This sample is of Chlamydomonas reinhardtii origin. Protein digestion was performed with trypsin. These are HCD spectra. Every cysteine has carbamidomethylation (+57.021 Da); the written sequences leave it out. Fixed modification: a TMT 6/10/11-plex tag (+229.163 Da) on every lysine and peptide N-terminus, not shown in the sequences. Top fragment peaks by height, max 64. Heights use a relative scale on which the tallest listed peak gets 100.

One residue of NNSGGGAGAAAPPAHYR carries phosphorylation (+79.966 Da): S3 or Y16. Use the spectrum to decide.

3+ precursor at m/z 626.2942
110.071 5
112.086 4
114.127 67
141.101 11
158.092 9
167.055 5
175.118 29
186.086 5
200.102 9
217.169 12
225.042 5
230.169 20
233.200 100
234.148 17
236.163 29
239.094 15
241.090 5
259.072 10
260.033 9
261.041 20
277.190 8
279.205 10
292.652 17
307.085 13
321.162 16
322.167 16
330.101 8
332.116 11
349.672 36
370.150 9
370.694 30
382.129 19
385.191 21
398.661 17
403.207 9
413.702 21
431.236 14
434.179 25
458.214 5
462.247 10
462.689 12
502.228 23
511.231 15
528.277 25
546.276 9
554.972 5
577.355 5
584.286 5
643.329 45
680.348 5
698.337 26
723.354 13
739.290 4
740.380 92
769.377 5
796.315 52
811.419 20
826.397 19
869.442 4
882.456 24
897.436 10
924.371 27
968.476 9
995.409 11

S3, not Y16, is consistent with y5 at 643.329, y6 at 740.380 and b6 at 796.315. The modification sits at S3, so the peptide is NNS[+79.9663]GGGAGAAAPPAHYR.

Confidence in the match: near certain
Labelled peaks:
y1	175.12
y4	546.28
y5	643.33
y5++	322.17
y6	740.38
y6++	370.69
y7	811.42
y8	882.46
b5	739.29
b6	796.32
b8	924.37
b9	995.41
y1-NH3	158.09
y3-NH3	458.21
y6-NH3	723.35
b6-H3PO4	698.34
b7-H3PO4	769.38
b8-H3PO4	826.40
b9-H3PO4	897.44
b10-H3PO4	968.48
internal GGA	186.09
internal AGA	200.10
internal PPAH	403.21
immonium H	110.07
immonium R-NH3	112.09
tag ion	230.17